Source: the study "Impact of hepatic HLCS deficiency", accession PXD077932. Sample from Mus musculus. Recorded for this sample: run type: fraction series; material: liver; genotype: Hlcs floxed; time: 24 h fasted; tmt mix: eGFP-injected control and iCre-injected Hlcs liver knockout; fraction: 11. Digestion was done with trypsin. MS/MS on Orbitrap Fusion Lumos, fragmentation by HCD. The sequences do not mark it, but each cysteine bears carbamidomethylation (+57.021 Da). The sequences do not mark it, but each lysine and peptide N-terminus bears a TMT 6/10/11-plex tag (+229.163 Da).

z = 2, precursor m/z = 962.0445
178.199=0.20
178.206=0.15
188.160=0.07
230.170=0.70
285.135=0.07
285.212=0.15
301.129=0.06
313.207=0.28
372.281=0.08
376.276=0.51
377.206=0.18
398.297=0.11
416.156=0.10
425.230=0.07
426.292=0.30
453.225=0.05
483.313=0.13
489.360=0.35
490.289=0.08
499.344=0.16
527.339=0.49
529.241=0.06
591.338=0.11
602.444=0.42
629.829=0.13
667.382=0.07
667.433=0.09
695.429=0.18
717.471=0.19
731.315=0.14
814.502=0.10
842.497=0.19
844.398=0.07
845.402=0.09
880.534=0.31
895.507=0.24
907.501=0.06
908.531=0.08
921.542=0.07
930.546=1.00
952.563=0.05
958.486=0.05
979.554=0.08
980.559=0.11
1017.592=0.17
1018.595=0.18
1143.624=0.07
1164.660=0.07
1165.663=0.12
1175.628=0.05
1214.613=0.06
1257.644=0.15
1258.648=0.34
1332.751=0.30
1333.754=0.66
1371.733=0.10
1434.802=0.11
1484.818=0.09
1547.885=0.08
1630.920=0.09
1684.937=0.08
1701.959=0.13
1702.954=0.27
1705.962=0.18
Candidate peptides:
1. M(ox)LTPAFHYDILK: 99%
PTMs: oxidation on M1; Chemical formula: C85[13C]8H145N17[15N]2O22S; Precursor mass error: +0.2 ppm; Share of listed intensity explained: 46%; Backbone bonds with an ion: 10 of 11; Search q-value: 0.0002; Measured neutral mass: 1922.074 Da; Residues the ladder does not order: P4-A5
Assignments: 230.17 = whole tag, 376.28 = y1, 377.21 = b1, 416.16 = internal HYD, 426.29 = b2-CH4SO, 453.23 = internal PAFH, 489.36 = y2, 490.29 = b2, 527.34 = b3-CH4SO, 529.24 = internal HYDI, 591.34 = b3, 602.44 = y3, 695.43 = b5-CH4SO, 717.47 = y4, 731.32 = internal PAFHYD, 842.50 = b6-CH4SO, 880.53 = y5, 979.55 = b7-CH4SO, 1017.59 = y6, 1018.60 = y6 isotope, 1164.66 = y7, 1257.64 = b9-CH4SO, 1332.75 = y9